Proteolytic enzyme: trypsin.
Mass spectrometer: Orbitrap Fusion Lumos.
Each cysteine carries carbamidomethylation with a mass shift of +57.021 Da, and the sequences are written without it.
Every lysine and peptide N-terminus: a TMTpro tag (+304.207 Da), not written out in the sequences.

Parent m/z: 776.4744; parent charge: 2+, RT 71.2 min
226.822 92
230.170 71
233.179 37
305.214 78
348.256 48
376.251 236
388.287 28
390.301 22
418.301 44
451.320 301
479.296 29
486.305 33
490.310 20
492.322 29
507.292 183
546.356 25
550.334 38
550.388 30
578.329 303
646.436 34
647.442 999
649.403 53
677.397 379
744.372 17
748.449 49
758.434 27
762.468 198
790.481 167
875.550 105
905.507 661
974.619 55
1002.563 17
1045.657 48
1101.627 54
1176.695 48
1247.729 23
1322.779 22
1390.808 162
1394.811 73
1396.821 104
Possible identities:
- AMAVIDPVK	almost certain, 99%
PTMs: only the fixed ones | Elemental formula: C58[13C]14H124N12[15N]4O18S | Precursor mass error: -0.6 ppm | Matched intensity: 82% | Observed mass: 1550.934 Da
Matched peaks: 451.320 is y1, 550.388 is y2, 647.442 is y3, 762.468 is y4, 875.550 is y5, 974.619 is y6, 1045.657 is y7, 1176.695 is y8, 376.251 is b1, 507.292 is b2, 578.329 is b3, 677.397 is b4, 790.481 is b5, 905.507 is b6, 1002.563 is b7, 1101.627 is b8, 348.256 is a1, 479.296 is a2, 550.334 is a3, 649.403 is a4, 305.214 is cleaved tag